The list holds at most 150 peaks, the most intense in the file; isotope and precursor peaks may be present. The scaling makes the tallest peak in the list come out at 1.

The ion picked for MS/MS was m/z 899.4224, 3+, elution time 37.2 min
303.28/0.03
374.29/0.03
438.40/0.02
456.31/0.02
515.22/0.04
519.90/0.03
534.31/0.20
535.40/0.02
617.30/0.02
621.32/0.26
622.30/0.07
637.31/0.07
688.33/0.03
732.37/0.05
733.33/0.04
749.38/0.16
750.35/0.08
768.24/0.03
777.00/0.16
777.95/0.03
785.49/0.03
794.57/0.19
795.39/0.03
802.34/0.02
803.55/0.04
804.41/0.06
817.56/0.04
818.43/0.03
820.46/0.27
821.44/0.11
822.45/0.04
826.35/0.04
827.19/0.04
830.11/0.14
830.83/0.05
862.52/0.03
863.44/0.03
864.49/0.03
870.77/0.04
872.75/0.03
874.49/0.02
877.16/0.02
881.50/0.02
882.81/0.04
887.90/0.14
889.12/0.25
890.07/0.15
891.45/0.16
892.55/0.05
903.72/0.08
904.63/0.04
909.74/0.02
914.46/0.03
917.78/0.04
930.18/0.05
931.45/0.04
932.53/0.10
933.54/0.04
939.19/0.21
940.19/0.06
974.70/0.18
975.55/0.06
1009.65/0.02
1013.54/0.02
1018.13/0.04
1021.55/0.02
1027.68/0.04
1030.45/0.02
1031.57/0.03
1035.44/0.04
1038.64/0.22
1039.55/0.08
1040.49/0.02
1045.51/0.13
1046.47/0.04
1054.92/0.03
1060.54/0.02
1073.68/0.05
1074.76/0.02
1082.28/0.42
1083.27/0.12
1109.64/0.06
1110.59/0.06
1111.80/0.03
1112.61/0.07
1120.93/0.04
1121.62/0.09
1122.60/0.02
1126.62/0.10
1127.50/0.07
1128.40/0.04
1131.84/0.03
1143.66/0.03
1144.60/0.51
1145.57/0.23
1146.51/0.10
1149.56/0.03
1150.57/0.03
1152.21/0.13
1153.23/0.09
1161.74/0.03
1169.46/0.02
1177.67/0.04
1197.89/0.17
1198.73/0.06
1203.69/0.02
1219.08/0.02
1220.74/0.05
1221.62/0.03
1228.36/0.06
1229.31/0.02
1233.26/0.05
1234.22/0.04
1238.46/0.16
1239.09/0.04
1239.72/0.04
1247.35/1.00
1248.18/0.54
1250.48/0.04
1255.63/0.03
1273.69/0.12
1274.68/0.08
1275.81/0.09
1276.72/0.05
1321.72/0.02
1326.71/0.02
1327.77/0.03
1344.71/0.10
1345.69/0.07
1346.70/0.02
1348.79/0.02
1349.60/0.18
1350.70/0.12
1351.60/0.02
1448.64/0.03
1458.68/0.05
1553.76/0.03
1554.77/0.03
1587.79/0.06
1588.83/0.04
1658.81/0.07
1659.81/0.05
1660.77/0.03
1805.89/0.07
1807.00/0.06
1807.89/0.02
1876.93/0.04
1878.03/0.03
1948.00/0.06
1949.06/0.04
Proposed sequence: AGLTIDDMDLVEANEAFAAQSC(cam)AVGK
P(correct): 99%
Modified residues: carbamidomethylation on C22
Error: -0.6 ppm
Backbone bonds with an ion: 18 of 25
Protein: Acetyl-CoA acetyltransferase (B2M23_01195, A0AAC9QRC8)
Annotated peaks: 303.28 is y(3) | 374.29 is y(4) | 456.31 is b(5) | 534.31 is y(5) | 535.40 is y(5) 13C | 621.32 is y(6) | 622.30 is y(6) 13C | 732.37 is y(7)-NH3 | 749.38 is y(7) | 750.35 is y(7) 13C | 777.00 is y(15)²⁺ | 794.57 is b(15)²⁺ | 820.46 is y(8) | 821.44 is y(8) 13C | 830.11 is b(16)²⁺ | 891.45 is y(9) | 892.55 is y(9) 13C | 903.72 is b(17)²⁺ | 914.46 is b(9)-H2O | 932.53 is b(9) | 933.54 is b(9) 13C | 939.19 is b(18)²⁺ | 974.70 is b(19)²⁺ | 1038.64 is b(20)²⁺ or y(10) | 1045.51 is b(10) | 1046.47 is b(10) 13C | 1082.28 is b(21)²⁺ | 1109.64 is y(11) | 1126.62 is b(11)-H2O | 1127.50 is b(11)-H2O 13C | 1144.60 is b(11) | 1145.57 is b(11) 13C | 1177.67 is y(22)²⁺ | 1197.89 is b(23)²⁺ | 1247.35 is b(24)²⁺ | 1255.63 is b(12)-H2O | 1273.69 is b(12) | 1274.68 is b(12) 13C | 1275.81 is b(25)²⁺ or y(24)-H2O²⁺ | 1344.71 is b(13) | 1345.69 is b(13) 13C | 1458.68 is b(14) | 1587.79 is b(15) | 1588.83 is b(15) 13C | 1658.81 is b(16) | 1659.81 is b(16) 13C | 1805.89 is b(17) | 1807.00 is b(17) 13C | 1876.93 is b(18) | 1878.03 is b(18) 13C | 1948.00 is b(19) | 1949.06 is b(19) 13C

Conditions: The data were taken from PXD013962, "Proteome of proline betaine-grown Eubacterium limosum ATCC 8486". Sample organism: Eubacterium limosum. Digestion protease: trypsin. Instrument: Orbitrap Fusion. Fragment m/z values are accurate only to about 0.5.